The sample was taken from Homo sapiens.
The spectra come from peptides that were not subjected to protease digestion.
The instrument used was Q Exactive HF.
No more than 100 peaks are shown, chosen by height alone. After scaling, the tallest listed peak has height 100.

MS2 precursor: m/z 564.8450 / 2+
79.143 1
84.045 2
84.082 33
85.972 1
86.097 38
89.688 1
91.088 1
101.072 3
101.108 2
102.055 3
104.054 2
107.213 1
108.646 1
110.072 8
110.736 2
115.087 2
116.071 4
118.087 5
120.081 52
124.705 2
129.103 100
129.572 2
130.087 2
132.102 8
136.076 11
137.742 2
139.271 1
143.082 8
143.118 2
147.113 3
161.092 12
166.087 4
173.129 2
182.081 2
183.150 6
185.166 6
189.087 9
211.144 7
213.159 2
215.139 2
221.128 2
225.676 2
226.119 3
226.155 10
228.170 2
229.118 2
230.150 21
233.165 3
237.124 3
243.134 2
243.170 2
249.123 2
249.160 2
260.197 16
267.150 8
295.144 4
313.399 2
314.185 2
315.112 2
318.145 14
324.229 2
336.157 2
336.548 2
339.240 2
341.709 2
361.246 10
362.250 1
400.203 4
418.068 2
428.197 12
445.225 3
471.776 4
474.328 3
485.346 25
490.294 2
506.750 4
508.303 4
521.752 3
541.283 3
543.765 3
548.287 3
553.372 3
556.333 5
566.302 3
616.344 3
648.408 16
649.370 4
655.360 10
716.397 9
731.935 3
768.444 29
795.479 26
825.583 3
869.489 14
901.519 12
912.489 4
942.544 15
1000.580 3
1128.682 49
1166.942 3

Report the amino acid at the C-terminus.
L/I = leucine or isoleucine.

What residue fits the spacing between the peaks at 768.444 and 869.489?
The gap amounts to 101.045; the matching residue is threonine (T) at residue mass 101.048.

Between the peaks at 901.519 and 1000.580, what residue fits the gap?
That is a gap of 99.061, so it matches valine (V) (residue mass 99.068).

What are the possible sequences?
KVCNPIITKL, probability 0.99

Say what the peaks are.
K-NH3 immonium 84.082, L/I immonium 86.097, a1 101.108, y1 132.102, b2-NH3 211.144, b2 228.170, y2-NH3 243.170, y2 260.197, internal CNP 315.112, internal PII 324.229, y3 361.246, y3 M+1 362.250, b4-NH3 428.197, b4 445.225, y4 474.328, b9-H2O++ 490.294, internal PIITK 553.372, p-NH3++ 556.333, b6 655.360, b7 768.444, b8 869.489, y8 901.519, y9 1000.580, p 1128.682
Likely co-fragmented peptide: STFFYPKLK (2+), giving y1 147.113, b2 189.087, b3 336.157, y4 485.346, y5 648.408, y6 795.479, y7 942.544